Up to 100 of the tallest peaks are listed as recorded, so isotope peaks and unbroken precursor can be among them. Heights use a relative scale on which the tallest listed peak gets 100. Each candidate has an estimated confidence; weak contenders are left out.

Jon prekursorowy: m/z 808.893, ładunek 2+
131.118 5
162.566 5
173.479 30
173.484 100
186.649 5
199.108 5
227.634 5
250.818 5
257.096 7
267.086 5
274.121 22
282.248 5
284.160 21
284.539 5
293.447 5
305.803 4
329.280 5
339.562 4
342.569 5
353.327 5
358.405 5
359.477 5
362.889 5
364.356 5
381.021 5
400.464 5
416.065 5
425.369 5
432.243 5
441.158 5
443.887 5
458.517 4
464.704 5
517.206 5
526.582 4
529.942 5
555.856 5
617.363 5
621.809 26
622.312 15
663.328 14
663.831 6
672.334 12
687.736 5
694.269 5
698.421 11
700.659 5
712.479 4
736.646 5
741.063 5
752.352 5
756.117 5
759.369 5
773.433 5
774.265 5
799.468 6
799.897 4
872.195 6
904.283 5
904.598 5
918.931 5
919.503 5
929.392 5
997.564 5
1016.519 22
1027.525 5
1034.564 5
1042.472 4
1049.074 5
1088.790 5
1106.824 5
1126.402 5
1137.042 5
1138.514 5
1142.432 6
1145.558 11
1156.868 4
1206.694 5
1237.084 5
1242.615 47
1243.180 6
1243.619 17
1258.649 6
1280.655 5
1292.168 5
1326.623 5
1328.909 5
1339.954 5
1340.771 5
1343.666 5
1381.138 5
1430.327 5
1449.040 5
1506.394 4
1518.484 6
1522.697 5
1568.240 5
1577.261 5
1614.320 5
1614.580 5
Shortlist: {"LC(cam)TPEGC(cam)TPEIALR": 0.99}
Elemental formula: C67H113N19O23S2
Theoretical neutral mass: 1615.7698 Da
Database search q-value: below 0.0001
Organism: Chlamydomonas reinhardtii
Residues the ladder does not order: G6-C7, P9-R14
What each peak is: b2 at 274.12, y11++ at 621.81, y11++ isotope at 622.31, y12-H2O++ at 663.33, y12-H2O++ isotope at 663.83, y12++ at 672.33, y6 at 698.42, y13++ at 752.35, y7 at 799.47, prec-H2O++ at 799.90, y9 at 1016.52, y10 at 1145.56, y11 at 1242.62, y11 isotope at 1243.62, y12-NH3 at 1326.62, y12 at 1343.67

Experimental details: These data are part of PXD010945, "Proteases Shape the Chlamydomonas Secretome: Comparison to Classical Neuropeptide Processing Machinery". The sample is from Chlamydomonas reinhardtii. Sample details: material: soluble secretome of mating gametes; extract: SDS-PAGE gel slice, tryptic digest. The digestion used trypsin. Spectra from Orbitrap Fusion, fragmentation method HCD.